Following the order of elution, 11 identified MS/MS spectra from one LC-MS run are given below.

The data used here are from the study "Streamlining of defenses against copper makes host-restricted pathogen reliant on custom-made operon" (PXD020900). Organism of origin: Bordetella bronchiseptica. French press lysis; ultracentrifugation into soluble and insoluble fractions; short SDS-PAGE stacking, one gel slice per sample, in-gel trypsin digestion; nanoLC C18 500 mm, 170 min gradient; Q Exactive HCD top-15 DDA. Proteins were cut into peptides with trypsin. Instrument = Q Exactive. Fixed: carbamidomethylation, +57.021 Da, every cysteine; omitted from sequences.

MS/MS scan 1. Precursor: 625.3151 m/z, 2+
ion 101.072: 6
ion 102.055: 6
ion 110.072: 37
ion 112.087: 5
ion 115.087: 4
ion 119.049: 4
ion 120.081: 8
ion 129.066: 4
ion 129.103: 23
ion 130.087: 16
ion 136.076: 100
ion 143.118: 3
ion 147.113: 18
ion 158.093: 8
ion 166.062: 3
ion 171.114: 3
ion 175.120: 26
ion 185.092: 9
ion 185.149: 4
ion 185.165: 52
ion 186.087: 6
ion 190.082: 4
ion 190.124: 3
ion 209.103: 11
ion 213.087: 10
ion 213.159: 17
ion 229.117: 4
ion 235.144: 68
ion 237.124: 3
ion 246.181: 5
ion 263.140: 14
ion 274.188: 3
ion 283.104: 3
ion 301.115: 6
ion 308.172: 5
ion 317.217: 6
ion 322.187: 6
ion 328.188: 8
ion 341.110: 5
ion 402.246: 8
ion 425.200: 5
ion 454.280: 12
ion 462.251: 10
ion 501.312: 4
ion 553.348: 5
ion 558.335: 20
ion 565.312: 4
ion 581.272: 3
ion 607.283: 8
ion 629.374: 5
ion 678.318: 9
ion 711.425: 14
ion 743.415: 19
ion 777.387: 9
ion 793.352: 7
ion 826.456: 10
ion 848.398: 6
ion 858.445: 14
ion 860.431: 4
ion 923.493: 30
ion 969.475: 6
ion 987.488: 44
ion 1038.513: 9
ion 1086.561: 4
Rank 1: YVEDNAGVQVR
How sure: 99%
Modifications: none
Monoisotopic mass: 1248.6099 Da
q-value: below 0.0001
Taxon: Bordetella bronchiseptica
Observed mass: 1248.616 Da
Fragment matches: 101.072 -> imm(Q), 102.055 -> imm(E), 112.087 -> imm(R-NH3), 129.066 -> int AG, 136.076 -> imm(Y), 158.093 -> y1-NH3, 175.120 -> y1, 186.087 -> int NA, 229.117 -> int VE, 235.144 -> a2, 263.140 -> b2, 274.188 -> y2, 301.115 -> int DNA, 402.246 -> y3, 501.312 -> y4, 558.335 -> y5, 629.374 -> y6, 743.415 -> y7, 858.445 -> y8, 969.475 -> y9-H2O, 987.488 -> y9, 1086.561 -> y10
Likely interfering peptide: LVDPDGTVHAVK [z=2] - 147.113 -> y1, 213.159 -> b2, 246.181 -> y2, 317.217 -> y3, 328.188 -> b3, 454.280 -> y4, 553.348 -> y5, 923.493 -> y9

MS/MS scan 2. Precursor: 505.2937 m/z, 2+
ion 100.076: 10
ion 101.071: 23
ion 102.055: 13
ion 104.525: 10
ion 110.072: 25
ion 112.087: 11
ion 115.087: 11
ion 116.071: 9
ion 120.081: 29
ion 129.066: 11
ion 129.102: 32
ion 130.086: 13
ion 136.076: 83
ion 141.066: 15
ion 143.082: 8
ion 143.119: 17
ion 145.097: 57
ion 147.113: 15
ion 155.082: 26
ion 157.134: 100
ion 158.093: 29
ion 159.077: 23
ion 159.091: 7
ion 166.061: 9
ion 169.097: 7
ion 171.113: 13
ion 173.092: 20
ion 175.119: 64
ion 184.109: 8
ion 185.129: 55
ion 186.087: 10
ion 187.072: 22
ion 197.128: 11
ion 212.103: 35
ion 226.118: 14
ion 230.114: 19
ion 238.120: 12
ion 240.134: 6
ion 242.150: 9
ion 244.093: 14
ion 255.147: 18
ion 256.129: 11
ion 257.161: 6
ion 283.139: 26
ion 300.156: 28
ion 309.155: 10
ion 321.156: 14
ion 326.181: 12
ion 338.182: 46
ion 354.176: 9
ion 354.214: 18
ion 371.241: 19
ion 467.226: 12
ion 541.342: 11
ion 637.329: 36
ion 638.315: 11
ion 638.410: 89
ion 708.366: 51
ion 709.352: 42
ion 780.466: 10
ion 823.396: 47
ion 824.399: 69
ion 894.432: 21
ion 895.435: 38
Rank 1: AGTAAPGIPVR
How sure: 99%
Modifications: none
Monoisotopic mass: 1008.5716 Da
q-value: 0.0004
Taxon: Bordetella bronchiseptica
Observed mass: 1008.573 Da
Fragment matches: 101.071 -> a2, 112.087 -> imm(R-NH3), 129.066 -> b2, 158.093 -> y1-NH3, 175.119 -> y1, 212.103 -> b3-H2O, 226.118 -> int APG, 230.114 -> b3, 240.134 -> int AAP, 257.161 -> y2-NH3, 283.139 -> b4-H2O, 354.176 -> b5-H2O, 354.214 -> y3-NH3, 371.241 -> y3, 541.342 -> y5, 780.466 -> y8
Likely interfering peptide: LADAGIEYR [z=2] - 185.129 -> b2, 300.156 -> b3, 338.182 -> y2, 467.226 -> y3, 637.329 -> y5, 708.366 -> y6, 823.396 -> y7, 894.432 -> y8

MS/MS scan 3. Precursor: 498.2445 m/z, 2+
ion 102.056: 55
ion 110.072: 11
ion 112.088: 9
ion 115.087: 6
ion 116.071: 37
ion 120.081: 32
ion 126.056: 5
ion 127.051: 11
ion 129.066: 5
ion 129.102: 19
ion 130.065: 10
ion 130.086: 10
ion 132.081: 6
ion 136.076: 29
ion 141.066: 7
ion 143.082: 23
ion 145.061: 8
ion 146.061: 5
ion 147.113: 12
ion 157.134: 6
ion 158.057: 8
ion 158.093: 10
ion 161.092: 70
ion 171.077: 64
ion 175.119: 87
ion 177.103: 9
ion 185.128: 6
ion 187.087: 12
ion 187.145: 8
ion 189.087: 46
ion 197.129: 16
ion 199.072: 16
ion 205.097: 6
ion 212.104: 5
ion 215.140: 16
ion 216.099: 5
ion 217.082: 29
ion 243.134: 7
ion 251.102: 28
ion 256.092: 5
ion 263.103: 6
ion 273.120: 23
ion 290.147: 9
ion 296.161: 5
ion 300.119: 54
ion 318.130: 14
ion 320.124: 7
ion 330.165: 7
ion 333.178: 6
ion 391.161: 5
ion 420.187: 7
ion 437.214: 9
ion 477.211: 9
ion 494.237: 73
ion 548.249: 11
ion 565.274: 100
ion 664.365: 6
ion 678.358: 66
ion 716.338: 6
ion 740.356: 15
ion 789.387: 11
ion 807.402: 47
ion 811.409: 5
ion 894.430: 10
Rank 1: TSELAGFDR
How sure: 99%
Modifications: none
Monoisotopic mass: 994.4720 Da
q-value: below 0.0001
Taxon: Bordetella bronchiseptica
Observed mass: 994.474 Da
Fragment matches: 102.056 -> imm(E), 112.088 -> imm(R-NH3), 120.081 -> imm(F), 129.066 -> int AG, 157.134 -> int LA-CO, 158.093 -> y1-NH3, 161.092 -> a2, 171.077 -> b2-H2O, 175.119 -> y1, 177.103 -> int GF-CO, 185.128 -> int LA, 189.087 -> b2, 199.072 -> int SE-H2O, 205.097 -> int GF, 215.140 -> int EL-CO, 217.082 -> int SE, 243.134 -> int EL, 263.103 -> int FD, 273.120 -> y2-NH3, 290.147 -> y2, 300.119 -> b3-H2O, 318.130 -> b3, 320.124 -> int GFD, 330.165 -> int SEL, 391.161 -> int AGFD, 420.187 -> y3-NH3, 437.214 -> y3, 477.211 -> y4-NH3, 494.237 -> y4, 548.249 -> y5-NH3, 565.274 -> y5, 678.358 -> y6, 789.387 -> y7-H2O, 807.402 -> y7, 894.430 -> y8

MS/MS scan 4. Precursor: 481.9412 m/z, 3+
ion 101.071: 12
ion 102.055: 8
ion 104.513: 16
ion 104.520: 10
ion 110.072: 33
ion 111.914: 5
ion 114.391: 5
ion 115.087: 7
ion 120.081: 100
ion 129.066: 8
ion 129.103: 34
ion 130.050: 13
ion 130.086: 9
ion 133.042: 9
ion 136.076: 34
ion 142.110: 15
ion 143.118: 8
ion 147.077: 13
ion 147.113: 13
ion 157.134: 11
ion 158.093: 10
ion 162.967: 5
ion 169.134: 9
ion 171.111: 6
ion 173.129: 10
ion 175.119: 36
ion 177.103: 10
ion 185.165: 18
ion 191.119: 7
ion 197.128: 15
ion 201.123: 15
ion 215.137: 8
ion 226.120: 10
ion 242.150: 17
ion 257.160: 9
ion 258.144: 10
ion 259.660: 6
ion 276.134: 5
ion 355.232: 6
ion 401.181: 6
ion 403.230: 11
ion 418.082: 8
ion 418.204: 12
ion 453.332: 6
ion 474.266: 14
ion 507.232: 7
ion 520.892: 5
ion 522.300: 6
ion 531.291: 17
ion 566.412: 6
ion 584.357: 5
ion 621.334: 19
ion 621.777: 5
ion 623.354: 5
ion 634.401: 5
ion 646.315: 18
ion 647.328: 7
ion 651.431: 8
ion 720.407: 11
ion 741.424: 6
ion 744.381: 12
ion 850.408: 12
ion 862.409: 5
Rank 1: KRPVIGFDINER
How sure: 99%
Modifications: none
Monoisotopic mass: 1442.7994 Da
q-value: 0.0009
Observed mass: 1442.802 Da
Fragment matches: 102.055 -> imm(E), 120.081 -> imm(F), 158.093 -> y1-NH3, 175.119 -> y1, 401.181 -> y3-NH3, 418.204 -> y3, 531.291 -> y4, 634.401 -> b6-NH3, 646.315 -> y5, 651.431 -> b6, 850.408 -> y7

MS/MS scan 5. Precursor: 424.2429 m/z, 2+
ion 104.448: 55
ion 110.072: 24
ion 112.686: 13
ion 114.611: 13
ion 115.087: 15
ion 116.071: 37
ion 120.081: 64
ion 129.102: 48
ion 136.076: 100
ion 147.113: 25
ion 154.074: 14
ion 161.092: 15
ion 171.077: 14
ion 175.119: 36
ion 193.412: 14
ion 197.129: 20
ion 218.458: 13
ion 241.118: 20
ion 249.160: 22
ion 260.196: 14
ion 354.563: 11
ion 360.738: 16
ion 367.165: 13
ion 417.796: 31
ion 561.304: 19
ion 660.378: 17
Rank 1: KASWLSR
How sure: 90%
Modifications: none
Monoisotopic mass: 846.4712 Da
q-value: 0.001
Taxon: Bordetella bronchiseptica
Observed mass: 846.471 Da
Fragment matches: 175.119 -> y1, 561.304 -> y4

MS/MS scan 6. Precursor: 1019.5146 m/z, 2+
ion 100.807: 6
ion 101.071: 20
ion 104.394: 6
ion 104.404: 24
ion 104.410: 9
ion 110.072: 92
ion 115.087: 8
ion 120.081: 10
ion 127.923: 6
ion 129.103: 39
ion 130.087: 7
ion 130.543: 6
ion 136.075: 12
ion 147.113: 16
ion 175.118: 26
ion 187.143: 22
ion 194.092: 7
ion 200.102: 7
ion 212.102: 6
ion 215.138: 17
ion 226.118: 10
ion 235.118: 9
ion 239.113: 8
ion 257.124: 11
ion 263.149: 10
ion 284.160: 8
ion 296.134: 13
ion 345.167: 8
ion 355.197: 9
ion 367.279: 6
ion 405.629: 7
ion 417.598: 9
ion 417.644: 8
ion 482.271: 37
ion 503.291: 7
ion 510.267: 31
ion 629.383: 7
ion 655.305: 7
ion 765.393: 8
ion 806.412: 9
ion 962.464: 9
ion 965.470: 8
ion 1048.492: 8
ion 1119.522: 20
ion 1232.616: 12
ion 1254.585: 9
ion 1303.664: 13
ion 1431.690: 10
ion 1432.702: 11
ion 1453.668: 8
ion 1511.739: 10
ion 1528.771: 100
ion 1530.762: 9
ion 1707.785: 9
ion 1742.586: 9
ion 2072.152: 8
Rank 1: TISAHPQALAQCQGWLTR
How sure: 90%
Modifications: only the fixed ones
Monoisotopic mass: 2037.0214 Da
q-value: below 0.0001
Taxon: Bordetella bronchiseptica
Observed mass: 2037.015 Da
Fragment matches: 101.071 -> imm(Q), 110.072 -> imm(H), 175.118 -> y1, 187.143 -> a2, 200.102 -> int QA, 215.138 -> b2, 226.118 -> int PQ, 235.118 -> int HP, 284.160 -> b3-H2O, 296.134 -> int SAH, 355.197 -> b4-H2O, 482.271 -> a5, 510.267 -> b5, 806.412 -> b8, 1048.492 -> y8, 1119.522 -> y9, 1232.616 -> y10, 1303.664 -> y11, 1431.690 -> y12, 1432.702 -> y12 iso1, 1511.739 -> y13-NH3, 1528.771 -> y13

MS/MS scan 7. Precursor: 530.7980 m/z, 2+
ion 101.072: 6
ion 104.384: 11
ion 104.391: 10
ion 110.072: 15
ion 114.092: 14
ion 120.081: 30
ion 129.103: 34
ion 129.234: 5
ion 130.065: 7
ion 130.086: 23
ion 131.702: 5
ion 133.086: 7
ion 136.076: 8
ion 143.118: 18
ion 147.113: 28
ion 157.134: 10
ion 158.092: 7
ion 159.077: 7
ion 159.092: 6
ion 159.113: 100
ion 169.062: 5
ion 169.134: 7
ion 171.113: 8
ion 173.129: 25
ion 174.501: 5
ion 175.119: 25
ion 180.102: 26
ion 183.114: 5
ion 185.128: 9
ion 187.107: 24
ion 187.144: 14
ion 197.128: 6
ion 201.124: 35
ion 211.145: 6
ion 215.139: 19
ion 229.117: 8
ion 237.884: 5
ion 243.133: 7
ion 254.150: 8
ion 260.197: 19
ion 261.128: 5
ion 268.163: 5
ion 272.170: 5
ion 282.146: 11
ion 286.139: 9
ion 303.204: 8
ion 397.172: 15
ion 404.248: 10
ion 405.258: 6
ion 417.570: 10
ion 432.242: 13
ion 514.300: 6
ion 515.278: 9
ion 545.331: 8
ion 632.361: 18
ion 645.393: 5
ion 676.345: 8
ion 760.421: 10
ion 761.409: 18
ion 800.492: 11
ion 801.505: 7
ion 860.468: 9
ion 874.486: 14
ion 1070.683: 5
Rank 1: SVLESIGDLK
How sure: 99%
Modifications: none
Monoisotopic mass: 1059.5812 Da
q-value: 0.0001
Taxon: Bordetella bronchiseptica
Observed mass: 1059.581 Da
Fragment matches: 129.103 -> y1-H2O, 130.086 -> y1-NH3, 147.113 -> y1, 159.113 -> a2, 187.107 -> b2, 260.197 -> y2, 286.139 -> int IGD, 432.242 -> y4, 545.331 -> y5, 632.361 -> y6, 761.409 -> y7, 874.486 -> y8
Likely interfering peptide: QGLDIQTGVK [z=2] - 303.204 -> y3, 404.248 -> y4, 645.393 -> y6, 760.421 -> y7

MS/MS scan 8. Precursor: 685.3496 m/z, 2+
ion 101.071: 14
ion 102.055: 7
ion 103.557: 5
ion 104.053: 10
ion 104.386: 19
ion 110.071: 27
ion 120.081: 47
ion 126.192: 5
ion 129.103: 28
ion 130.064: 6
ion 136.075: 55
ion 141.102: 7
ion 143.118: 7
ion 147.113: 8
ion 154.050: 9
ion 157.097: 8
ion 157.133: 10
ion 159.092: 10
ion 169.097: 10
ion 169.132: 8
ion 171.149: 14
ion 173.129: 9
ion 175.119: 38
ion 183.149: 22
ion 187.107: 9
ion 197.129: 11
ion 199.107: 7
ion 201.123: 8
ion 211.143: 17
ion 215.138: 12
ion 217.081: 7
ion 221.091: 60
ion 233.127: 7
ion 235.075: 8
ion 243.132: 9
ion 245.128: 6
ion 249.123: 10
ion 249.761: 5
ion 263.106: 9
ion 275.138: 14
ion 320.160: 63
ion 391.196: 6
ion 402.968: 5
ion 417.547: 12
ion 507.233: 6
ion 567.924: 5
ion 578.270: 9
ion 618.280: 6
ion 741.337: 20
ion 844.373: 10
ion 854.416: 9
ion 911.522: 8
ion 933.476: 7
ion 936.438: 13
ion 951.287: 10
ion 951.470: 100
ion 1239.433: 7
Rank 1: YGVVPLYASGGMR
How sure: 99%
Modifications: none
Monoisotopic mass: 1368.6860 Da
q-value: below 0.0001
Taxon: Bordetella bronchiseptica
Observed mass: 1368.685 Da
Fragment matches: 104.053 -> imm(M), 129.103 -> int GV-CO, 136.075 -> imm(Y), 157.097 -> int GV, 169.132 -> int VP-CO, 175.119 -> y1, 183.149 -> int PL-CO, 197.129 -> int VP, 211.143 -> int PL, 221.091 -> b2, 320.160 -> b3, 507.233 -> y5, 578.270 -> y6, 741.337 -> y7, 854.416 -> y8, 951.470 -> y9

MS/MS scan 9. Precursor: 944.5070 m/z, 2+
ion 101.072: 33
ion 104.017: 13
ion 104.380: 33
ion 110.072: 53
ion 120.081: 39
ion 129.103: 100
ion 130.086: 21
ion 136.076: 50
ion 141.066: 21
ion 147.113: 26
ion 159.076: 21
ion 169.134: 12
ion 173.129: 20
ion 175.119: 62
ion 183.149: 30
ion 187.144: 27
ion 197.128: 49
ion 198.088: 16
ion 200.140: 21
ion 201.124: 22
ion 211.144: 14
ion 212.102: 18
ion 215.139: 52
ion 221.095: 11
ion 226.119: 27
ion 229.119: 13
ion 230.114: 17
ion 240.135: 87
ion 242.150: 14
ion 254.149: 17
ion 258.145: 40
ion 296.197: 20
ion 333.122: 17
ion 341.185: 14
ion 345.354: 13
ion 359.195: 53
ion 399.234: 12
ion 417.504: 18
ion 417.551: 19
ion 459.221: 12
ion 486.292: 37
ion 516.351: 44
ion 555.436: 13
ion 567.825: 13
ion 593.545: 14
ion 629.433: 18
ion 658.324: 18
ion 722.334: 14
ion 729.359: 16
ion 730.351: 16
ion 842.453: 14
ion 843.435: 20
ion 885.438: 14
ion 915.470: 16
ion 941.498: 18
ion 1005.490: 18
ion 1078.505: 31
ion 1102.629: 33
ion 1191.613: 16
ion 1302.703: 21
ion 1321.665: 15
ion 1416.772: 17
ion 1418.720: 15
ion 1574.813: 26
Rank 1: ITVGTDAQCEALIGALKK
How sure: 90%
Modifications: only the fixed ones
Monoisotopic mass: 1887.0135 Da
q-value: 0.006
Taxon: Bordetella bronchiseptica
Observed mass: 1886.999 Da
Fragment matches: 101.072 -> imm(Q), 129.103 -> y1-H2O, 130.086 -> y1-NH3, 147.113 -> y1, 187.144 -> a2, 197.128 -> b2-H2O, 215.139 -> b2, 240.135 -> int TVG-H2O, 242.150 -> int IGA, 258.145 -> int TVG, 296.197 -> b3-H2O, 359.195 -> int TVGT, 516.351 -> y5, 629.433 -> y6, 1102.629 -> y10, 1574.813 -> y15

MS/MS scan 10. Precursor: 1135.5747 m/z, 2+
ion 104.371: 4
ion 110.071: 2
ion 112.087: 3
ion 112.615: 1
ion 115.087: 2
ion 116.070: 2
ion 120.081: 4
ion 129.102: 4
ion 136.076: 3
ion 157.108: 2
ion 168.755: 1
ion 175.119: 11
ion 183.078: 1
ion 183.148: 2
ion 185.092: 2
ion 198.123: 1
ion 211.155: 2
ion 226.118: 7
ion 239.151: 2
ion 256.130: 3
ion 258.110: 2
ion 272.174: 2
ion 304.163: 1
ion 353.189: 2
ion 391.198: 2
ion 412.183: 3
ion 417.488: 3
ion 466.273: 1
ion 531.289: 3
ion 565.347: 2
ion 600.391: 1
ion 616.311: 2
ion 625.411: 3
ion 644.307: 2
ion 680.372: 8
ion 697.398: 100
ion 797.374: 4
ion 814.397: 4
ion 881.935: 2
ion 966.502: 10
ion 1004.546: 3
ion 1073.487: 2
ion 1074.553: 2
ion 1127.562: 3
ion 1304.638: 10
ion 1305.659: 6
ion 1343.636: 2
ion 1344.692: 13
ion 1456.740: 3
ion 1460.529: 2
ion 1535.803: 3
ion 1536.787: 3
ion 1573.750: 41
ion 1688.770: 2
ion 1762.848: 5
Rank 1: RVNIVDPGDTEFIPGEQVER
How sure: 90%
Modifications: none
Monoisotopic mass: 2269.1339 Da
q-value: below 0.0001
Taxon: Bordetella bronchiseptica
Observed mass: 2269.135 Da
Fragment matches: 112.087 -> imm(R-NH3), 120.081 -> imm(F), 157.108 -> y1-H2O, 175.119 -> y1, 239.151 -> b2-NH3, 258.110 -> int EQ, 304.163 -> y2, 353.189 -> b3-NH3, 412.183 -> int PGEQ, 466.273 -> b4-NH3, 531.289 -> y4, 565.347 -> b5-NH3, 644.307 -> y11-NH3²⁺, 680.372 -> b6-NH3, 697.398 -> b6, 797.374 -> y7-NH3, 814.397 -> y7, 966.502 -> b9, 1074.553 -> y9, 1304.638 -> y11, 1343.636 -> b12, 1456.740 -> b13, 1535.803 -> b14-H2O, 1536.787 -> b14-NH3, 1573.750 -> y14, 1688.770 -> y15

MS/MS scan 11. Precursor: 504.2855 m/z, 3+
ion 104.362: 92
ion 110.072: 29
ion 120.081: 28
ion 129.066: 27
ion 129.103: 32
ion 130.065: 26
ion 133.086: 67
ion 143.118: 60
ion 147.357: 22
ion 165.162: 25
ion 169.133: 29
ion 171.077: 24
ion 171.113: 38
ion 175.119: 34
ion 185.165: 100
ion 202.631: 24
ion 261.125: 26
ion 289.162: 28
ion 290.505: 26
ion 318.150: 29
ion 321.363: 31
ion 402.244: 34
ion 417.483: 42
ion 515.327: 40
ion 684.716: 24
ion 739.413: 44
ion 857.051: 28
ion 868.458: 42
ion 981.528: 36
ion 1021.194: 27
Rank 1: IVGLM(+15.99)IESHLLGGR
How sure: 99%
Modifications: oxidation on M5
Monoisotopic mass: 1509.8337 Da
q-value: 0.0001
Taxon: Bordetella bronchiseptica
Observed mass: 1509.835 Da
Fragment matches: 110.072 -> imm(H), 175.119 -> y1, 185.165 -> a2, 289.162 -> y3, 402.244 -> y4, 515.327 -> y5, 739.413 -> y7, 868.458 -> y8, 981.528 -> y9